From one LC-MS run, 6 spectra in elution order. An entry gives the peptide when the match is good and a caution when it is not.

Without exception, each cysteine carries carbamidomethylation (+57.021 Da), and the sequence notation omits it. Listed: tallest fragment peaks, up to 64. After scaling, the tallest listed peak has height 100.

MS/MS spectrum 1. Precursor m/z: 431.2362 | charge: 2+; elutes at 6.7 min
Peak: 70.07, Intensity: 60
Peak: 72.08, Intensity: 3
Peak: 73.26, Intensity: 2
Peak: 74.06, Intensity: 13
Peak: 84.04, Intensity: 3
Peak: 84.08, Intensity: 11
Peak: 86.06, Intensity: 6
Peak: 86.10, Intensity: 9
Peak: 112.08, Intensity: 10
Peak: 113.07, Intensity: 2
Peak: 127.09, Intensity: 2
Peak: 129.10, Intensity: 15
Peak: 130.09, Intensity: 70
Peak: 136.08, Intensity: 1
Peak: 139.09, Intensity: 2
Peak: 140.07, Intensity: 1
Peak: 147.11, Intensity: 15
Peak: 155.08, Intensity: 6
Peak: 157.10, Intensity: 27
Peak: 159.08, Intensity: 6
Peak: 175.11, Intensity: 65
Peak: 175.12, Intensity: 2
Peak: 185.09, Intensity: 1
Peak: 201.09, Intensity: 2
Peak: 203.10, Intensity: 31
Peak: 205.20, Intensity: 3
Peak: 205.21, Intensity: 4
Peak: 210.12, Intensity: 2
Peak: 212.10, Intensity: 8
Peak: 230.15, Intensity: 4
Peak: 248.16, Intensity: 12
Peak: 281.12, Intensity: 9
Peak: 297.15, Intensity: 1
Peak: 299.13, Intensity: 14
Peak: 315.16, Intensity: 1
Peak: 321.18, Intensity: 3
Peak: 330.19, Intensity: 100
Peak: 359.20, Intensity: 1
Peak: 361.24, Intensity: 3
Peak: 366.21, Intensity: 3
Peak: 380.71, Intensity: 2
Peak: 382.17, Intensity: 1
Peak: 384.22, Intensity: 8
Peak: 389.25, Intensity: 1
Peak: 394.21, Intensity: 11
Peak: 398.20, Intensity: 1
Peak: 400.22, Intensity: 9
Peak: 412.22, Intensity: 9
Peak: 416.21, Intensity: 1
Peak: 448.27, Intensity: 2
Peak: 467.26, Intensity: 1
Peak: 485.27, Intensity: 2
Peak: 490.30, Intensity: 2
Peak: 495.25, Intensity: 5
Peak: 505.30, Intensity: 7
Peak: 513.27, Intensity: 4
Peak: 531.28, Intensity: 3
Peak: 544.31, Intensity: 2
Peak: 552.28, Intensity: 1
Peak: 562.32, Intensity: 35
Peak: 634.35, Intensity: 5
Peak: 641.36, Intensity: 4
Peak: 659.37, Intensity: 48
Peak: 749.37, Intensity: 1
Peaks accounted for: 330.19 y7++ | 130.09 y1-NH3 | 175.11 a2 | 70.07 imm(P) | 659.37 y7 | 562.32 y6 | 203.10 b2 | 147.11 y1 | 129.10 y1-H2O | 299.13 int. PGGS | 74.06 a1 | 248.16 y2 | 84.08 imm(K-NH3) | 86.10 imm(L/I) | 412.22 int. PGGSI | 212.10 int. PGG | 505.30 y5 | 155.08 int. PG | 230.15 y2-H2O | 513.27 int. PGGSIT | 641.36 y7-H2O | 321.18 y7-H2O++ | 361.24 y3 | 127.09 int. PG-CO | 448.27 y4 | 544.31 y6-H2O | 380.71 y8++ | 185.09 b2-H2O | 315.16 int. GGSI
Potential peptides:
  TTPGGSITK [secure]
PTMs: none; Cleavages seen: 8 of 8; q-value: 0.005; Stretches of unproven order: none

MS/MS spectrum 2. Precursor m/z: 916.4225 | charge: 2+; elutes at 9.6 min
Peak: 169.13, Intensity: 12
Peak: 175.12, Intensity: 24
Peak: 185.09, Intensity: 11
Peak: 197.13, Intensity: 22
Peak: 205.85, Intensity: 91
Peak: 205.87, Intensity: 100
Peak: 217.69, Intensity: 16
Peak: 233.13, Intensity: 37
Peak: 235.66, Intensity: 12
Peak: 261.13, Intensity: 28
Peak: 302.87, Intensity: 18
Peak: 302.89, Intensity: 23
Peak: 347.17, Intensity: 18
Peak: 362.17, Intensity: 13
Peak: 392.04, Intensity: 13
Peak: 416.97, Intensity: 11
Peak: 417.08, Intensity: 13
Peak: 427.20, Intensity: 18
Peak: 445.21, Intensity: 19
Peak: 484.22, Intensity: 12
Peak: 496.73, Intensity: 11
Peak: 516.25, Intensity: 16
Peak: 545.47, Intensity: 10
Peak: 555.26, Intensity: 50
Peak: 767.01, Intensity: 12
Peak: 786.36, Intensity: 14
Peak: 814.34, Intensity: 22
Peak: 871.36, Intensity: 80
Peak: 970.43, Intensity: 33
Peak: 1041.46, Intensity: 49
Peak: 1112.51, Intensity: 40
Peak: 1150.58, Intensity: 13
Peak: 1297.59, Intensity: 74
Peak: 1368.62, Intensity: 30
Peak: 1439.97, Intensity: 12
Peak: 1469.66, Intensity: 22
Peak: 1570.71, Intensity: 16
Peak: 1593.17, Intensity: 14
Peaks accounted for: 871.36 y9 | 1297.59 y14 | 555.26 y5 | 1041.46 y11 | 1112.51 y12 | 233.13 a2 | 970.43 y10 | 1368.62 y15 | 261.13 b2 | 175.12 y1 | 197.13 b2-CH4SO | 814.34 y8 | 1469.66 y16 | 445.21 b4-H2O | 347.17 y3 | 516.25 b5-H2O | 1570.71 y17 | 362.17 b3 | 484.22 y4
Potential peptides:
  M[Oxidation]LTTAGQAAVGSGDAHGDR selected as M+1 [secure]
PTMs: oxidation on M1; Cleavages seen: 13 of 18; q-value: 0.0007; Stretches of unproven order: M1-L2, G6-Q7, S12-D14, G17-D18

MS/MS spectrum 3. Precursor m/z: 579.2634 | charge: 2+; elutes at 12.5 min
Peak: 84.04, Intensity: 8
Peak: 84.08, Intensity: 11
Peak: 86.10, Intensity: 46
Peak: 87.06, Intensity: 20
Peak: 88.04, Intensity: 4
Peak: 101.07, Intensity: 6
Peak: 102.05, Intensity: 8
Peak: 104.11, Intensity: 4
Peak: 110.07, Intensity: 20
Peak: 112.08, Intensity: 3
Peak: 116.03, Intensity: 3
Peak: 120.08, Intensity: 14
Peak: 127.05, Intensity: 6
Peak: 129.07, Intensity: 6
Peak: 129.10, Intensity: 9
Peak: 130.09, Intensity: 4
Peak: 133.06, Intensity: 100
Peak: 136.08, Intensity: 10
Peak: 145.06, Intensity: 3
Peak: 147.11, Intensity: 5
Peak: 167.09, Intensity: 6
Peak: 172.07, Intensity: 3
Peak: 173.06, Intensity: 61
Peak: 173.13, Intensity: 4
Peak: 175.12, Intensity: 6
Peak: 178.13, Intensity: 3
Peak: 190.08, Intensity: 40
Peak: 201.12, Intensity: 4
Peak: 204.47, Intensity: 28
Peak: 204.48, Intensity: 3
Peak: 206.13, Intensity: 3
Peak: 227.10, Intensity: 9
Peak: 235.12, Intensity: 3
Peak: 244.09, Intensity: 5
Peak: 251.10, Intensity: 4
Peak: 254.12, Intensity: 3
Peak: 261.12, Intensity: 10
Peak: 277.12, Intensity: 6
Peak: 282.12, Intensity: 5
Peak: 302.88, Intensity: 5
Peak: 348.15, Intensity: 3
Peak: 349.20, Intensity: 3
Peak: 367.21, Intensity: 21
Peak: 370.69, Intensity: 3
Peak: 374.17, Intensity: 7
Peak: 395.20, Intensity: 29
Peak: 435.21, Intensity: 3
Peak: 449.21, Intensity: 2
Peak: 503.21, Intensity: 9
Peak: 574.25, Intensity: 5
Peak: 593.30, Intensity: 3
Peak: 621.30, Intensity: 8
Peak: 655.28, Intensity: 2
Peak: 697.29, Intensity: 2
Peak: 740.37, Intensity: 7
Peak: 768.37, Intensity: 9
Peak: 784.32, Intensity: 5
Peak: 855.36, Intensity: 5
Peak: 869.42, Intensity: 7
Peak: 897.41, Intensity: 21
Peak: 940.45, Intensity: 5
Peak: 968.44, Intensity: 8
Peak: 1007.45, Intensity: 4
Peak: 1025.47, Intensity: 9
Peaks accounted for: 133.06 y1 | 173.06 y2-NH3 | 86.10 imm(L/I) | 190.08 y2 | 395.20 b4 | 897.41 b8 | 367.21 a4 | 87.06 imm(N) | 110.07 imm(H) | 120.08 imm(F) | 261.12 y3 | 768.37 b7 | 503.21 int. PEFE | 1025.47 b10 | 227.10 int. PE | 621.30 b6 | 84.04 imm(E-H2O) | 968.44 b9 | 102.05 imm(E) | 374.17 int. PEF | 869.42 a8 | 740.37 a7 | 127.05 int. SG-H2O | 129.07 int. AG | 277.12 int. EF | 101.07 int. AG-CO | 574.25 int. PEFEA | 940.45 a9 | 244.09 y3-NH3 | 282.12 int. SGH | 201.12 b2 | 173.13 a2 | 1007.45 b10-H2O | 172.07 y2-H2O | 145.06 int. SG | 348.15 int. FEA | 116.03 y1-NH3 | 593.30 a6 | 235.12 int. HP | 449.21 b8++
Potential peptides:
  LSGHPEFEAGN [secure]
PTMs: none; Cleavages seen: 7 of 10; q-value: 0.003; Stretches of unproven order: L1-S2, G3-H4, P5-E6

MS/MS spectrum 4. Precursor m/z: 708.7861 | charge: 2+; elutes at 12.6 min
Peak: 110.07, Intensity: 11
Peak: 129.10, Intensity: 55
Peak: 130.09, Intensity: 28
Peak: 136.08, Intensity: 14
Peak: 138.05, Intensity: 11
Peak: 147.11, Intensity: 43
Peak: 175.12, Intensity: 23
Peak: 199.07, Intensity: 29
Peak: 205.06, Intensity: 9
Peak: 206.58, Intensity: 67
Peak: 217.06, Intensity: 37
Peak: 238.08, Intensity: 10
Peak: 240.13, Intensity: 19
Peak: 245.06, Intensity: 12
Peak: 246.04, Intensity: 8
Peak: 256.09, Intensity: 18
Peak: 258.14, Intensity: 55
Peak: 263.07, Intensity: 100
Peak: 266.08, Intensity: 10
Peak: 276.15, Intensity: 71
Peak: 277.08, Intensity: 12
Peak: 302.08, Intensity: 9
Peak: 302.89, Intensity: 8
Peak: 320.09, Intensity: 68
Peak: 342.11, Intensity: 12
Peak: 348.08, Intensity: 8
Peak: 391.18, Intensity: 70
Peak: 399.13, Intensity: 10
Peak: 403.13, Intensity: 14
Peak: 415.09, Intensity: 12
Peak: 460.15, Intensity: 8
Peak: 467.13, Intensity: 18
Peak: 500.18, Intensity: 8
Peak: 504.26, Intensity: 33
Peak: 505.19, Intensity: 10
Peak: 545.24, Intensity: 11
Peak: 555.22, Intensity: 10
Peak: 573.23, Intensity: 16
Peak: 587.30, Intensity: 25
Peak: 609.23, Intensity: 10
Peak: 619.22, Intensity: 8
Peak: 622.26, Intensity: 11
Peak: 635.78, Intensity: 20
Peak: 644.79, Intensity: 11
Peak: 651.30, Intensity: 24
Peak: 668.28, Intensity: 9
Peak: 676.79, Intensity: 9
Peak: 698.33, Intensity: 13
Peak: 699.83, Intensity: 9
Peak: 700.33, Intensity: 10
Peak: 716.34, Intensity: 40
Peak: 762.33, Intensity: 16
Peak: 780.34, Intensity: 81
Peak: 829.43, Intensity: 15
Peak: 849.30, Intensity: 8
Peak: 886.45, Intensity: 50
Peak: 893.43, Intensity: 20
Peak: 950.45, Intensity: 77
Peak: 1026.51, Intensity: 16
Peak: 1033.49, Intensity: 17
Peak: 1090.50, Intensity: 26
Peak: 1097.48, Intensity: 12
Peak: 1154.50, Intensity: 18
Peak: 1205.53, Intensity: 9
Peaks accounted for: 780.34 y6 | 950.45 y8 | 276.15 y2 | 391.18 y3 | 129.10 y1-H2O | 258.14 y2-H2O | 886.45 y8-CH4SO | 147.11 y1 | 716.34 y6-CH4SO | 504.26 y4 | 130.09 y1-NH3 | 587.30 y5-CH4SO | 651.30 y5 | 893.43 y7 | 467.13 b4 | 762.33 y6-H2O | 829.43 y7-CH4SO | 505.19 int. EM[Oxidation]ID | 676.79 parent-CH4SO++ | 849.30 b8-CH4SO | 619.22 b6-H2O
Potential peptides:
  MDGM[Dioxidation]GIEM[Oxidation]IDEK [favoured]
  M[Dioxidation]DGMGIEM[Oxidation]IDEK [outside chance]

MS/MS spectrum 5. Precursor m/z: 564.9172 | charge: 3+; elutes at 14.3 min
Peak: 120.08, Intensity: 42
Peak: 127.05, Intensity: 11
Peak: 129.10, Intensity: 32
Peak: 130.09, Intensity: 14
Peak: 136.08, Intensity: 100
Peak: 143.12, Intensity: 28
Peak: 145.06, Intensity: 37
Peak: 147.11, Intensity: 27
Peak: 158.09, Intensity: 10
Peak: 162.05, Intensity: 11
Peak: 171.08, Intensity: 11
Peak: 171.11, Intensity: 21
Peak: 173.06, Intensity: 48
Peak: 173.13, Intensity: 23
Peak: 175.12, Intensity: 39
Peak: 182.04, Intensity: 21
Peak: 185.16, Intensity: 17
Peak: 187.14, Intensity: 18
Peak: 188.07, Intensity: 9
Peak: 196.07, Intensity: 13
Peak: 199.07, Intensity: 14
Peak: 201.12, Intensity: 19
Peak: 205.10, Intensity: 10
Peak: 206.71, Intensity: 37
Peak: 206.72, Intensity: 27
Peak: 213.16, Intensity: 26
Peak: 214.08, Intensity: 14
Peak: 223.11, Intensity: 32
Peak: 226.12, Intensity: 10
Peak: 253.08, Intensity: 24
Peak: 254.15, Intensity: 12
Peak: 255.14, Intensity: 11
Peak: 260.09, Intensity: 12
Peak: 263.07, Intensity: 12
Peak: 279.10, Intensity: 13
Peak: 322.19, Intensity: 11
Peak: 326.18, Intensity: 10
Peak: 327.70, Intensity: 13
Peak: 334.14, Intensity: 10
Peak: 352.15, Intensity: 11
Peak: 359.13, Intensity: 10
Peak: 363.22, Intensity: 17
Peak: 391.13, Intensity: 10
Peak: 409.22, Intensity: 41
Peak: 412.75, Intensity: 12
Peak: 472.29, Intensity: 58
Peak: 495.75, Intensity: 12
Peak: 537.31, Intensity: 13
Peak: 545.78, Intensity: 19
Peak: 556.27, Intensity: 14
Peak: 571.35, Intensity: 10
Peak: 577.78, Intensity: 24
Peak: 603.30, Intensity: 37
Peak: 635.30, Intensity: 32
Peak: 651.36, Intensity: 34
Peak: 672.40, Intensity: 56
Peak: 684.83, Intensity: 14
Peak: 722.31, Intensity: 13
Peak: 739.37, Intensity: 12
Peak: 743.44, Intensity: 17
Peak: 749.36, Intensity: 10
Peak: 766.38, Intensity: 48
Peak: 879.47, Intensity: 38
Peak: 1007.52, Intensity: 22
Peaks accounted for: 136.08 imm(Y) | 173.06 b2 | 766.38 y6 | 120.08 imm(F) | 409.22 y3 | 175.12 y1 | 879.47 y7 | 603.30 y10-CH4SO++ | 145.06 a2 | 651.36 y5 | 635.30 y10++ | 577.78 y9++ | 1007.52 y8 | 545.78 y9-CH4SO++ | 279.10 int. YD | 537.31 y4 | 260.09 b3 | 263.07 int. DM[Oxidation] | 495.75 y8-NH3++ | 322.19 y2 | 158.09 y1-NH3 | 326.18 y5++ | 391.13 int. DM[Oxidation]Q | 749.36 y6-NH3
Potential peptides:
  DGSYDM[Oxidation]QIDNKSFR selected as M+1 [secure]
PTMs: oxidation on M6; Cleavages seen: 12 of 13; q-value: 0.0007; Stretches of unproven order: D1-G2

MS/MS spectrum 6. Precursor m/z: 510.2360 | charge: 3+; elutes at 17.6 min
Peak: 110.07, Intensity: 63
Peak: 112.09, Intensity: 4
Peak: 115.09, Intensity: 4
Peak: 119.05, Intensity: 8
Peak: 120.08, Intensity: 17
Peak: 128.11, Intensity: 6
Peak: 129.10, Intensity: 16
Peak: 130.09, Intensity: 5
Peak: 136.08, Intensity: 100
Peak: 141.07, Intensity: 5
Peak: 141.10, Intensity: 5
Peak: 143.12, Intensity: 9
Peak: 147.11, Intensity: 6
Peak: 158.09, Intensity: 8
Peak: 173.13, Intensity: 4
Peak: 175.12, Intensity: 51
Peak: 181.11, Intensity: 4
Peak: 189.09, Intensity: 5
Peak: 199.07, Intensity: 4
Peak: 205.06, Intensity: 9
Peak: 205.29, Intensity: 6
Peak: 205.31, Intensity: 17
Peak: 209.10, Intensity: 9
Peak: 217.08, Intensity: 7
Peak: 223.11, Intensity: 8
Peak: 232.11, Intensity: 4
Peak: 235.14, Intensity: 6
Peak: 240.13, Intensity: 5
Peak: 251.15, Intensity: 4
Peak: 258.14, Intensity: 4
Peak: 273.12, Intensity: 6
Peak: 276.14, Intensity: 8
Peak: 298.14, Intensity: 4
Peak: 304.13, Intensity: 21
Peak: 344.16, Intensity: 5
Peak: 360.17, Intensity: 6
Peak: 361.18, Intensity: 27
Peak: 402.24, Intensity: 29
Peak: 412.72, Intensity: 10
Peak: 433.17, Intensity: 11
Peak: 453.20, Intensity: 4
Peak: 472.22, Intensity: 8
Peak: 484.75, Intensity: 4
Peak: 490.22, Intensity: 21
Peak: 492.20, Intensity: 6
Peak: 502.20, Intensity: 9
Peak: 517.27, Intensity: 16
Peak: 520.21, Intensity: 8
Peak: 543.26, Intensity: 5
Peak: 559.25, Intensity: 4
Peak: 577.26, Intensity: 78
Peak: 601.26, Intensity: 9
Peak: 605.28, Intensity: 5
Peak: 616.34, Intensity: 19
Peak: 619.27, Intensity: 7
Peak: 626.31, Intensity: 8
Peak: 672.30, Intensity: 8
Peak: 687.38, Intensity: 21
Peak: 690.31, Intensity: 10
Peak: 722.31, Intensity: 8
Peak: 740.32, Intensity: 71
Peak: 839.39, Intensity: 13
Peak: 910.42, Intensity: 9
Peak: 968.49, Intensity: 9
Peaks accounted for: 136.08 imm(Y) | 577.26 y5 | 740.32 y6 | 175.12 y1 | 361.18 y3 | 490.22 y4 | 304.13 b3 | 839.39 y7 | 433.17 b4 | 690.31 b7 | 502.20 b5-H2O | 910.42 y8 | 205.06 b2 | 601.26 b6-H2O | 626.31 b7-CH4SO | 472.22 y4-H2O | 276.14 a3 | 672.30 b7-H2O | 158.09 y1-NH3 | 722.31 y6-H2O | 520.21 b5 | 217.08 int. Q[Deamidated]S | 619.27 b6 | 273.12 y2-NH3 | 344.16 y3-NH3 | 240.13 b3-CH4SO | 141.07 b2-CH4SO | 189.09 int. Q[Deamidated]S-CO | 199.07 int. Q[Deamidated]S-H2O | 258.14 int. SVA | 112.09 imm(R-NH3) | 559.25 y5-H2O
Potential peptides:
  M[Oxidation]GVQ[Deamidated]SVAVYSEADR [secure]
PTMs: oxidation on M1 and deamidation on Q4; Cleavages seen: 11 of 13; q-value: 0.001; Stretches of unproven order: M1-G2, A12-D13

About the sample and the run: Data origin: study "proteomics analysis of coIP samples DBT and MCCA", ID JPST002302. The specimen is from Mus musculus. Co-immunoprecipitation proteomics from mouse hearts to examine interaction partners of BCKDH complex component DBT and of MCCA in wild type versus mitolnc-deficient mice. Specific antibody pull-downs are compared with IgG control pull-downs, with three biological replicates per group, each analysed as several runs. Sample conditions: genotype: wild type; treatment: anti-MCCA antibody pull-down. Proteolysis was carried out with trypsin. Fragmentation: HCD; instrument: Q Exactive.